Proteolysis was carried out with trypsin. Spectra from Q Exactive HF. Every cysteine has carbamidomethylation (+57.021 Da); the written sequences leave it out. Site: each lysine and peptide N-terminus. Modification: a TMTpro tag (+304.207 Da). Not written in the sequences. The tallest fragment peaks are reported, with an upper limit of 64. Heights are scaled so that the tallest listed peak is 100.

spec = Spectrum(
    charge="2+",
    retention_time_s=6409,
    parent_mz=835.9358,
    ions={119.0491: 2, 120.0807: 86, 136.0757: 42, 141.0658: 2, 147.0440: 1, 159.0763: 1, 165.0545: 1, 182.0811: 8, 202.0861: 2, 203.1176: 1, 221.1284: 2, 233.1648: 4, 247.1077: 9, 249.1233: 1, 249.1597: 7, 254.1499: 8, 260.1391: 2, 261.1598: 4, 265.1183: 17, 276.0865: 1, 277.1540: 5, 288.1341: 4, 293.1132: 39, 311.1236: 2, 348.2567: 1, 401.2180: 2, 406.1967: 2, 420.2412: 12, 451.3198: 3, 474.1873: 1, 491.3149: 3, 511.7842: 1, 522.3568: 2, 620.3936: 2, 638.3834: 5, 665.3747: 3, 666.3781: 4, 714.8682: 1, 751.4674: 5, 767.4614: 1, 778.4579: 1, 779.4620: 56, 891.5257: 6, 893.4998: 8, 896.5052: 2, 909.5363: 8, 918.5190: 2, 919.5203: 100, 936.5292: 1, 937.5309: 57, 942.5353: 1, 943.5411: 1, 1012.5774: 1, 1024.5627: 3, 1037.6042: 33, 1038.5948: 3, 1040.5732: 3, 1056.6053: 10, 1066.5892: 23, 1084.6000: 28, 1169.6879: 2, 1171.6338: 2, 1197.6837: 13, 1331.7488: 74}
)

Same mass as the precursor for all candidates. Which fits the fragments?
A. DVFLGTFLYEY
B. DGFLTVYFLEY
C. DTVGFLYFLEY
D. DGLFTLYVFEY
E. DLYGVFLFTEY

Candidate A, DVFLGTFLYEY.

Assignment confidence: almost certain, 99%
Peak assignments: 182.08 = y1, 311.12 = y2, 474.19 = y3, 420.24 = b1, 666.38 = b3, 779.46 = b4, 937.53 = b6, 1084.60 = b7, 1197.68 = b8, 293.11 = y2-H2O, 919.52 = b6-H2O, 1066.59 = b7-H2O, 491.31 = a2, 638.38 = a3, 751.47 = a4, 909.54 = a6, 1056.61 = a7, 1169.69 = a8, 141.07 = GT-H2O internal, 159.08 = GT internal, 221.13 = TF-CO internal, 233.16 = FL-CO internal, 249.12 = TF internal, 249.16 = LY-CO internal, 261.16 = FL internal, 277.15 = LY internal, 406.20 = LYE internal, 120.08 = imm F, 136.08 = imm Y